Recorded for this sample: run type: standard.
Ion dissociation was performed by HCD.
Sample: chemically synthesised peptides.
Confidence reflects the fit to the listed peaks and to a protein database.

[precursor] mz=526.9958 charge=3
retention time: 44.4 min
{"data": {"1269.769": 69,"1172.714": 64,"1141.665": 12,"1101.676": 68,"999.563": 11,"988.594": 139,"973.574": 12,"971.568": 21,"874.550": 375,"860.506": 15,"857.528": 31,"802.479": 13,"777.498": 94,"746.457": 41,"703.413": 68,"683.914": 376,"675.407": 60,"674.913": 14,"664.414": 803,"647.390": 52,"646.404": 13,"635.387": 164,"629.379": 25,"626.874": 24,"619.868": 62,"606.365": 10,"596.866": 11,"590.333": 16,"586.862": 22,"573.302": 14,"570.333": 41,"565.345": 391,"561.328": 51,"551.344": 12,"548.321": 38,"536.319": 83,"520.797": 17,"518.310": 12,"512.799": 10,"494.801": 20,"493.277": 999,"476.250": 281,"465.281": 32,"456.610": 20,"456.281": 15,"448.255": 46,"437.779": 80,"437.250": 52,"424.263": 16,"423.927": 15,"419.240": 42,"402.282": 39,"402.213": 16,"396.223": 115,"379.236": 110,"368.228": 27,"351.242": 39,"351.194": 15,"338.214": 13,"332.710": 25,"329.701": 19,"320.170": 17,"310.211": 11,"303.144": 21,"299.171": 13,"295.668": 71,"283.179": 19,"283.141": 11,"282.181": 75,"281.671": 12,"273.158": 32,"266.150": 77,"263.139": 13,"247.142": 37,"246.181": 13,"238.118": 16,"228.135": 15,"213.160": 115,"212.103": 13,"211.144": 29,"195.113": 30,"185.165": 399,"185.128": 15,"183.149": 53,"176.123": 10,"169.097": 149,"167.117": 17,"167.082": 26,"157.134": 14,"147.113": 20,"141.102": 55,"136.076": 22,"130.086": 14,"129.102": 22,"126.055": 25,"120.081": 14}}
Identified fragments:
- y1, 147.113
- y2, 246.181
- y3, 402.282
- y4, 565.345
- y4^2+, 283.179
- y5, 664.414
- y5^2+, 332.710
- y6, 777.498
- y7, 874.550
- y7^2+, 437.779
- y8, 988.594
- y8^2+, 494.801
- y9, 1101.676
- y9^2+, 551.344
- y10, 1172.714
- y10^2+, 586.862
- y11, 1269.769
- y11^2+, 635.387
- y11^3+, 423.927
- y12^2+, 683.914
- y12^3+, 456.281
- b2, 213.160
- b3, 310.211
- b8, 802.479
- y1-18, 129.102
- y1-17, 130.086
- y4-17, 548.321
- y5-17, 647.390
- y7-17, 857.528
- y8-17, 971.568
- y11-17^2+, 626.874
- a2, 185.165
- internal PA-28, 141.102
- internal AL-28, 157.134
- internal PP-28, 167.117
- internal PA, 169.097
- internal PL-28, 183.149
- internal AL, 185.128
- internal PP, 195.113
- internal PL, 211.144
- internal NP, 212.103
- internal LN, 228.135
- internal VY, 263.139
- internal PPA, 266.150
- internal PAL, 282.181
- internal ALN, 299.171
- internal YR, 320.170
- internal PPAL, 379.236
- internal PALN, 396.223
- internal VYR, 419.240
- internal PPALN, 493.277
- internal VYRV, 518.310
- internal PPALNP, 590.333
- internal PALNPL, 606.365
- internal PLVYR, 629.379
- imm Y, 136.076
- y11^3+ isotope, 424.263
Candidates, best first: {"LVPPALNPLVYRVK": "firm, 99%"}
Modified residues: none
Chemical formula: C76H127N19O17
Theoretical neutral mass: 1577.9657 Da
Residues whose order the peaks leave open: L1-V2